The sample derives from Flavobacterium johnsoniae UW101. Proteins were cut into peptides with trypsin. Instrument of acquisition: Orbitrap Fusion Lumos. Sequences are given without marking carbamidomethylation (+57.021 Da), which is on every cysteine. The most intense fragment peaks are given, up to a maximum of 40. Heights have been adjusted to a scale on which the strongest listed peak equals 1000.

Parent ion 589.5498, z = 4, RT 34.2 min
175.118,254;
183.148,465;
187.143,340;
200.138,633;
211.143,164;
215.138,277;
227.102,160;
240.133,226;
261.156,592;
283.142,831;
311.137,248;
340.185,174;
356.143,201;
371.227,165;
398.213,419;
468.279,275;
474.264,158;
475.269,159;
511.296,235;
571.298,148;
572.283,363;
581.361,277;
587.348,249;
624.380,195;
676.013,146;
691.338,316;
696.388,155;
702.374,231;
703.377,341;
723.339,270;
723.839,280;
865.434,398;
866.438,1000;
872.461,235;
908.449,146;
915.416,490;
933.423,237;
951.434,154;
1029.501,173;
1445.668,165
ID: ITDPIEKIPEEAM(+15.99)TM(+15.99)ILHGGK [90%]
Mods: oxidation on M13 and oxidation on M15
Chemical formula: C102H171N25O34S2
Monoisotopic mass: 2354.1862 Da
Precursor mass error: -6.8 ppm
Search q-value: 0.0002
From protein: UvrABC system protein A (Fjoh_4509, A5FBB4)
Species: Flavobacterium johnsoniae
Observed mass: 2354.170 Da
Order taken from the database: I1-T2, P4-I5, E6-I8, P9-M13, T14-M15, G19-K21
Fragment ions: 261.156 (y3 +GGK) | 398.213 (y4 +H) | 511.296 (y5 +L) | 624.380 (y6 +I) | 872.461 (y8 +TM(+15.99)) | 1445.668 (y13) | 723.339 (y13 2+) | 908.449 (y16 2+ +EKI) | 676.013 (y18 3+ +PI) | 215.138 (b2 +IT) | 691.338 (y13-CH4SO 2+) | 187.143 (a2) | 340.185 (int. PIE) | 356.143 (int. PEE) | 371.227 (int. IEK) | 468.279 (int. PIEK) | 581.361 (int. PIEKI) | 723.839 (y13 2+ isotope)